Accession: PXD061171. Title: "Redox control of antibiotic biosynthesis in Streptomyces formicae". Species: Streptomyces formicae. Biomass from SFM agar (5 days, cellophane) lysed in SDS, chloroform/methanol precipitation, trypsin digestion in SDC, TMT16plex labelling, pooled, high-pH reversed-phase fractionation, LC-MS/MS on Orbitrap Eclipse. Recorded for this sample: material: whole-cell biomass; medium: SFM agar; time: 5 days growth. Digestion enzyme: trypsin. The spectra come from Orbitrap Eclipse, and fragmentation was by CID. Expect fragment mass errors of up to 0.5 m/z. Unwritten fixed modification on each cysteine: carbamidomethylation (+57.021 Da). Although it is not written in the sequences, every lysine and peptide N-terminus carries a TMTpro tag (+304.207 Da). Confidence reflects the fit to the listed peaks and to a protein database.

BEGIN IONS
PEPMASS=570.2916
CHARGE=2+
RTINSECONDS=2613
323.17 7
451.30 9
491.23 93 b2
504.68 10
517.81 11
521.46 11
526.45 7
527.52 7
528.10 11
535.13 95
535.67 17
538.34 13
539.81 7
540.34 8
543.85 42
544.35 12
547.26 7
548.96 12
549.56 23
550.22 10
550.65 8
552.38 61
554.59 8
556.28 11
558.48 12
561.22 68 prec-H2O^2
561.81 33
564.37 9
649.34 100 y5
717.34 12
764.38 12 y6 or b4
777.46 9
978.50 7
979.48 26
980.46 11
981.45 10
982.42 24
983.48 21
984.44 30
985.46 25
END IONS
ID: ADWSNSR, likely, 80%